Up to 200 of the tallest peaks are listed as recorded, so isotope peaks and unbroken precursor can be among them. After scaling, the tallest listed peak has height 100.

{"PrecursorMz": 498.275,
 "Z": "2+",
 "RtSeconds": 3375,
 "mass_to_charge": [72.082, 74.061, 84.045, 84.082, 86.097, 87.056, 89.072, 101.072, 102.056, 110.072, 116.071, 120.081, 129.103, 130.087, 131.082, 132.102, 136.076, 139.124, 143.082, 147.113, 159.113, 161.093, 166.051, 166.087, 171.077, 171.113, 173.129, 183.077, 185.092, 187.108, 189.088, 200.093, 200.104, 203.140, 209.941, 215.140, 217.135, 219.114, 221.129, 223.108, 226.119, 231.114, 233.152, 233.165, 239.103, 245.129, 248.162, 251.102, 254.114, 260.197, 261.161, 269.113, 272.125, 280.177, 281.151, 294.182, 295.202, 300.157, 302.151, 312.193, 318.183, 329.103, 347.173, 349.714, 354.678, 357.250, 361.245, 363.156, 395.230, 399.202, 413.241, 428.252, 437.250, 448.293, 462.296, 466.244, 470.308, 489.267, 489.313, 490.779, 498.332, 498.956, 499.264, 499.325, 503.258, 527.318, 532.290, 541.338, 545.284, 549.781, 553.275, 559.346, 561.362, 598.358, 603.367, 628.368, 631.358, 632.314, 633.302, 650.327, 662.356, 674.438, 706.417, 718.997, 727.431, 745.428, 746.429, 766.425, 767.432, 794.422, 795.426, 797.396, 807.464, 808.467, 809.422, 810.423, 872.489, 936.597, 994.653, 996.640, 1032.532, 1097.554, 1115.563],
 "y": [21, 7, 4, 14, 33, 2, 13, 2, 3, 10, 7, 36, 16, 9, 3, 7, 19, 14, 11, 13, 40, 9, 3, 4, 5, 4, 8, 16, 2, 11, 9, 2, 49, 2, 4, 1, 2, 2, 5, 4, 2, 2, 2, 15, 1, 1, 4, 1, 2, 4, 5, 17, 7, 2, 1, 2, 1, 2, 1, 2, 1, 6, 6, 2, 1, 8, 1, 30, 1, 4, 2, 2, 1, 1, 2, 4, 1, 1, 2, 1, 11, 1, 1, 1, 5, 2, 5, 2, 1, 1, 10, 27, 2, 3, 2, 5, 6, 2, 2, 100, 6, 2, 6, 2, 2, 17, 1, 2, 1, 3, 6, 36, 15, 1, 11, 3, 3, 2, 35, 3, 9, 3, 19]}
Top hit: STTFPTLTK
Reliability: 99%
Modified residues: none
Elemental formula: C45H74N10O15
Bond coverage: 7 of 8
Protein match: Mucin-16 (MUC16, Q8WXI7)
Residues: 10664-10672
Order not fixed by the main ion series: S1-T2
Marked peaks:
| m/z | ion |
|---|---|
| 120.081 | imm F |
| 86.097 | imm L/I |
| 559.346 | y5 |
| 129.103 | y1-H2O |
| 807.464 | y7 |
| 84.082 | imm K-NH3 |
| 147.113 | y1 |
| 130.087 | y1-NH3 |
| 161.093 | a2 |
| 189.088 | b2 |
| 74.061 | imm T |
| 272.125 | b3-H2O |
| 706.417 | y6 |
| 171.077 | b2-H2O |
| 248.162 | y2 |
| 541.338 | y5-H2O |
| 280.177 | y5++ |
| 462.296 | y4 |
| 395.230 | y7-H2O++ |
| 361.245 | y3 |
| 489.267 | parent-H2O++ |
| 808.467 | y7 isotope |

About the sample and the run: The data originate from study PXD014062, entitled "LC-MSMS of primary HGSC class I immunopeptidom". The specimen is from Homo sapiens. Recorded for this sample: material: ovarian tumor tissue; clinical group: high-grade serous ovarian carcinoma; extract: MHC class I immunoprecipitated peptides (W6/32). Which protease was used? None; the peptides were measured undigested. The spectra were recorded on Q Exactive HF.